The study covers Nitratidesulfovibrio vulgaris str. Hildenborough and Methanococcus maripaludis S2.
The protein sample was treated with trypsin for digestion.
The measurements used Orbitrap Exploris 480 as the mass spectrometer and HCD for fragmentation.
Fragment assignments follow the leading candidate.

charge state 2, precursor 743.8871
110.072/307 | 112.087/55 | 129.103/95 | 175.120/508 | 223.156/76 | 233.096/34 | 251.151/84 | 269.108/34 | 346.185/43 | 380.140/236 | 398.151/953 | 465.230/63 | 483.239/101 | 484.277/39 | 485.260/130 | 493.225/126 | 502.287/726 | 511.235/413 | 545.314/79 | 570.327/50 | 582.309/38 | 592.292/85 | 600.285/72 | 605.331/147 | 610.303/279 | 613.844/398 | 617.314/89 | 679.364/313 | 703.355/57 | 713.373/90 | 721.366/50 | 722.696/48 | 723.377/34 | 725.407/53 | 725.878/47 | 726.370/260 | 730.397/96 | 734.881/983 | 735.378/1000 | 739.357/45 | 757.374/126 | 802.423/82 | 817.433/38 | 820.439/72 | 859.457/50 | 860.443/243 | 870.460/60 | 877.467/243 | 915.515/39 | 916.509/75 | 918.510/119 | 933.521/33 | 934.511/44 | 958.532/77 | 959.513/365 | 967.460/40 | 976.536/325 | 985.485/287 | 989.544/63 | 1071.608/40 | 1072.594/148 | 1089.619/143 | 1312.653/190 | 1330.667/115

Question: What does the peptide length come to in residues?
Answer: 12 residues in total.

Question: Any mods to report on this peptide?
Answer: No.

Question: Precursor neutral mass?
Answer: Using (m/z − 1.00728) × 2, the mass is 1485.760 Da.

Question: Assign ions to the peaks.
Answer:
| m/z | ion |
|---|---|
| 175.120 | y1 +R |
| 502.287 | y4 +NGR |
| 617.314 | y5 +D |
| 730.397 | y6 +L |
| 877.467 | y7 +F |
| 976.536 | y8 +V |
| 1089.619 | y9 +I |
| 545.314 | y9^2 |
| 613.844 | y10^2 +H |
| 679.364 | y11^2 +M |
| 398.151 | b3 +EMH |
| 511.235 | b4 +I |
| 610.303 | b5 +V |
| 757.374 | b6 +F |
| 870.460 | b7 +L |
| 985.485 | b8 +D |
| 1312.653 | b11 +NGR |
| 484.277 | y4-18 |
| 485.260 | y4-17 |
| 600.285 | y5-17 |
| 713.373 | y6-17 |
| 859.457 | y7-18 |
| 860.443 | y7-17 |
| 958.532 | y8-18 |
| 959.513 | y8-17 |
| 1071.608 | y9-18 |
| 1072.594 | y9-17 |
| 605.331 | y10-17^2 |
| 380.140 | b3-18 |
| 493.225 | b4-18 |
| 592.292 | b5-18 |
| 739.357 | b6-18 |
| 233.096 | a2 |
| 483.239 | a4 |
| 582.309 | a5 |
| 734.881 | precursor-18^2 |
| 735.378 | precursor-17^2 |
| 223.156 | internal-HI-28 |
| 251.151 | internal-HI |
| 269.108 | internal-MH |
| 110.072 | Imm-H |
| 112.087 | Imm-R-17 |

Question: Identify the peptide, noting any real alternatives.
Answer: EMHIVFLDNGRR
Assignment confidence: 99%

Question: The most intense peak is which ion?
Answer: For m/z 735.378, the assignment is precursor-17^2: the whole peptide after loss of ammonia.

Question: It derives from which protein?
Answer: Iron-sulfur cluster-binding protein (DVU_3033, Q726S3, Nitratidesulfovibrio vulgaris), residues 288 to 299.